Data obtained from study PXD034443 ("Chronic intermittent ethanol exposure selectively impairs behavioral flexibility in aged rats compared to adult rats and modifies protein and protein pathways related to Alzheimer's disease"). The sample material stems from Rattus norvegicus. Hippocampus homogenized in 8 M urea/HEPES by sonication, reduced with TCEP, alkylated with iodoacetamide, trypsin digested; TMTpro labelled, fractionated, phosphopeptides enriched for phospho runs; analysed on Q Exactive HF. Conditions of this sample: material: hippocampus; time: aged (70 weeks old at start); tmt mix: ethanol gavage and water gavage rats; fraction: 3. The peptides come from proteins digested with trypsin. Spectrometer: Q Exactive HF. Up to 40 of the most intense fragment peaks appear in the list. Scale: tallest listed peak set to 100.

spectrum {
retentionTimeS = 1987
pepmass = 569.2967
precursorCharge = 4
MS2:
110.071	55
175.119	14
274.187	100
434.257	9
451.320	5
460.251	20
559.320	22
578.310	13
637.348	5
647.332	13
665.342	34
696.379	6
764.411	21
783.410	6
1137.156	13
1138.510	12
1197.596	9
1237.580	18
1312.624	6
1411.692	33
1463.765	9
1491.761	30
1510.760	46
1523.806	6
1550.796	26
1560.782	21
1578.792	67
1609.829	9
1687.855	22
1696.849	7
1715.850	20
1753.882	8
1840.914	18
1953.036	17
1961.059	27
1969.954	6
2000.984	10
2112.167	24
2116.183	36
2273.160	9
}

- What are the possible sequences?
  - [TMTpro]-ESGSVVVDREESHVADVR (99%)

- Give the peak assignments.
  110.071  immonium H
175.119  y1
274.187  y2
434.257  b1
460.251  y4
559.320  y5
578.310  b3
637.348  a4
647.332  b4-H2O
665.342  b4
696.379  y6
764.411  b5
783.410  y7
1197.596  y10
1312.624  y11
1411.692  y12
1463.765  a11
1491.761  b11
1510.760  y13
1550.796  a12
1560.782  b12-H2O
1578.792  b12
1609.829  y14
1687.855  a13
1696.849  y15
1715.850  b13
1753.882  y16
1840.914  y17
2000.984  b16

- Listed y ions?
  y1, y2, y4, y5, y6, y7, y10, y11, y12, y13, y14, y15, y16 and y17.

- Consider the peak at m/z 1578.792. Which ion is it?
  Peak at m/z 1578.792, assigned b12: the first 12 residues (ESGSVVVDREES), charge 1+.

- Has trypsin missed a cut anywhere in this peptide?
  The count is 1, after R9.

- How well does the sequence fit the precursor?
  The calculated m/z comes out at 569.2966, for an error of +0.2 ppm.